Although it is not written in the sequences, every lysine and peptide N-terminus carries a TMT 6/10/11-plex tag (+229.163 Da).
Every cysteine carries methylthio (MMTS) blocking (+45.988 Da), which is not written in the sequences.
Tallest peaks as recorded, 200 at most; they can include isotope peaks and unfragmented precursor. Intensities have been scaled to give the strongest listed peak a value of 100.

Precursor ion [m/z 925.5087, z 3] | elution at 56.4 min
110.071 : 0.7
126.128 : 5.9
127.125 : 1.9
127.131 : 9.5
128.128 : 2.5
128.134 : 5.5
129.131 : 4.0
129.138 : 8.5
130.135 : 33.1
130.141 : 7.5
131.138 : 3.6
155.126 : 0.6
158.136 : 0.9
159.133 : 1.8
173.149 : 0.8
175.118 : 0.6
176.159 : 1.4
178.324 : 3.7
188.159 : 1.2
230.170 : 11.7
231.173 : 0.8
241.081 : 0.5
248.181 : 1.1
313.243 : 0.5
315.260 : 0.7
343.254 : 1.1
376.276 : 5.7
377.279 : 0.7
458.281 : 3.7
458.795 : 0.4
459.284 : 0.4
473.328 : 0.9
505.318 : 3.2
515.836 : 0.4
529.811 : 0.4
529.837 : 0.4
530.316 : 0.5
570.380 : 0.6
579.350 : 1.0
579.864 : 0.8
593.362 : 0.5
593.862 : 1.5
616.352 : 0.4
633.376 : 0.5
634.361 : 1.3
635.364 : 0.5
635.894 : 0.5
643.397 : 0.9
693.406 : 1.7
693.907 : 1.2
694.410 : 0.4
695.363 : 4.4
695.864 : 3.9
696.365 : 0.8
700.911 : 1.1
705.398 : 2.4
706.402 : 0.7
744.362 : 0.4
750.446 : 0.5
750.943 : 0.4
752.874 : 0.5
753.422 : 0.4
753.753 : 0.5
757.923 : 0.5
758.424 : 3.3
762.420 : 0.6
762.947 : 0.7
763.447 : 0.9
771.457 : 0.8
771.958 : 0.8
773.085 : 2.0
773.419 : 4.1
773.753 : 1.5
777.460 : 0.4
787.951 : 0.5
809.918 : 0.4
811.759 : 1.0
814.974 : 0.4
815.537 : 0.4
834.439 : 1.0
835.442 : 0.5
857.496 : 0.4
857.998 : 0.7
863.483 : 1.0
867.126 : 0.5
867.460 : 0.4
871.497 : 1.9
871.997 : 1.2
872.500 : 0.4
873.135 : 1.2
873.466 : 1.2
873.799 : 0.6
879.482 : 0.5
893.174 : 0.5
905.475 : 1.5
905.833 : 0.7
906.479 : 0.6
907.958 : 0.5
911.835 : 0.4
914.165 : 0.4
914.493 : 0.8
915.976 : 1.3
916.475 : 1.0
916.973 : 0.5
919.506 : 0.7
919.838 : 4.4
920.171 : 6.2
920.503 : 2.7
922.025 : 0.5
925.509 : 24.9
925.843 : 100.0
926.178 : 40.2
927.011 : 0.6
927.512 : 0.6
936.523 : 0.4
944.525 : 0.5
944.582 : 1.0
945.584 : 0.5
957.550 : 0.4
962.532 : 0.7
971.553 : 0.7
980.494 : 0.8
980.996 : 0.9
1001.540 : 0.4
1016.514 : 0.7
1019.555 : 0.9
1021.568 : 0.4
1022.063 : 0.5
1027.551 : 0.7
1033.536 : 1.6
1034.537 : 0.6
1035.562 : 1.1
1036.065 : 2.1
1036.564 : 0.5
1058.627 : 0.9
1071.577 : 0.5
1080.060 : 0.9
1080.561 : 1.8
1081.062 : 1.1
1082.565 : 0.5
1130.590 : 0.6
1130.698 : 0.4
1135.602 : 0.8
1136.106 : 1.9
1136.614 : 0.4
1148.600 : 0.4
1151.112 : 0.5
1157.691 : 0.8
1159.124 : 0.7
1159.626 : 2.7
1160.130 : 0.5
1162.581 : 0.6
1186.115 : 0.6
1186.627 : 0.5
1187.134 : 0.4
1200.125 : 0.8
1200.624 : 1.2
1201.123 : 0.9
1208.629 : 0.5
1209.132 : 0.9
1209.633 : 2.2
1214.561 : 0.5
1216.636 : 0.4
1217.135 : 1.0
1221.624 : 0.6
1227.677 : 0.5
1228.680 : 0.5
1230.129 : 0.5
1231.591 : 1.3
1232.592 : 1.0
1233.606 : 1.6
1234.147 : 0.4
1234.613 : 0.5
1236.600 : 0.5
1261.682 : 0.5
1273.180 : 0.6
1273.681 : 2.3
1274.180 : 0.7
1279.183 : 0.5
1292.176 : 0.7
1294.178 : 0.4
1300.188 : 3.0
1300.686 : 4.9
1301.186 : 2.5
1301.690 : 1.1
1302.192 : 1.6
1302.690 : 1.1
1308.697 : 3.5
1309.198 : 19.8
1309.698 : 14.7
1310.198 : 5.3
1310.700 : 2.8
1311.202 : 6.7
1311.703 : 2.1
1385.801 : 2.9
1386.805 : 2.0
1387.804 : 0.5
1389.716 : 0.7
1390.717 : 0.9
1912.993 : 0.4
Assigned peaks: 126.128 tag reporter | 127.125 tag reporter | 127.131 tag reporter | 128.128 tag reporter | 128.134 tag reporter | 129.131 tag reporter | 129.138 tag reporter | 130.135 tag reporter | 130.141 tag reporter | 131.138 tag reporter | 230.170 whole tag | 231.173 whole tag isotope | 315.260 a1+ | 343.254 b1+ | 376.276 y1+ | 377.279 y1+ isotope | 458.281 b2+ | 459.284 b2+ isotope | 505.318 y2+ | 529.811 b5++ | 530.316 b5++ isotope | 579.350 b6++ | 616.352 y3-H2O+ | 634.361 y3+ | 635.364 y3+ isotope | 635.894 b7++ | 693.406 b8++ | 693.907 b8++ isotope | 694.410 b8++ 2nd isotope | 695.363 y10++ | 695.864 y10++ isotope | 696.365 y10++ 2nd isotope | 705.398 y4+ | 706.402 y4+ isotope | 744.362 y11-NH3++ | 752.874 y11++ | 762.947 b9-NH3++ | 763.447 b9-NH3++ isotope | 771.457 b9++ | 771.958 b9++ isotope | 773.085 y16+++ | 773.419 y16+++ isotope | 773.753 y16+++ 2nd isotope | 815.537 b3+ | 834.439 y5+ | 835.442 y5+ isotope | 871.497 b11++ | 871.997 b11++ isotope | 872.500 b11++ 2nd isotope | 905.475 y6+ | 906.479 y6+ isotope | 915.976 y14++ | 916.475 y14++ isotope | 916.973 y14++ 2nd isotope | 919.506 prec-H2O+++ | 919.838 prec-NH3+++ | 920.171 prec-NH3+++ isotope | 920.503 prec-NH3+++ 2nd isotope | 925.509 prec+++ | 944.582 b4+ | 945.584 b4+ isotope | 962.532 b13-NH3++ | 980.494 y15++ | 980.996 y15++ isotope | 1016.514 y7-NH3+ | 1033.536 y7+ | 1034.537 y7+ isotope | 1035.562 b14++ | 1036.065 b14++ isotope | 1036.564 b14++ 2nd isotope | 1058.627 b5+ | 1135.602 b16++ | 1136.106 b16++ isotope | 1136.614 b16++ 2nd isotope | 1157.691 b6+ | 1159.124 y16++ | 1162.581 y8+ | 1200.125 b17++ | 1200.624 b17++ isotope | 1201.123 b17++ 2nd isotope | 1216.636 y17++ | 1217.135 y17++ isotope | 1233.606 y9+ | 1234.613 y9+ isotope | 1385.801 b8+ | 1386.805 b8+ isotope | 1387.804 b8+ 2nd isotope | 1389.716 y10+ | 1390.717 y10+ isotope
Peptide call: LDKENVLDRAEQAEAEQ[Deamidated]K
Confidence in the match: very strong
Molecular formula: C110[13C]12H203N28[15N]3O41; Theoretical neutral mass: 2773.5066 Da; Bond coverage: 17 of 17; From protein: Tropomyosin alpha-3 chain (Tpm3, P21107); Position in protein: 14-31; Order taken from the database: none

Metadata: The sample under study is from Mus musculus. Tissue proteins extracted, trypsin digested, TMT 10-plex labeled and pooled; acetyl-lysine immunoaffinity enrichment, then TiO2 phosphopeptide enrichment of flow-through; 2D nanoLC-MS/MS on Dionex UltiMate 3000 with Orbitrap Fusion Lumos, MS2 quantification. Experimental condition: strain: C57BL/6J; material: quadriceps muscle; extract: TiO2 phosphopeptide enrichment (acetyl-lysine flow-through); sex: female; mixed groups: young, aged, aged + Corylin, pooled reference. The sample was digested using trypsin. Instrument of acquisition: Orbitrap Fusion Lumos.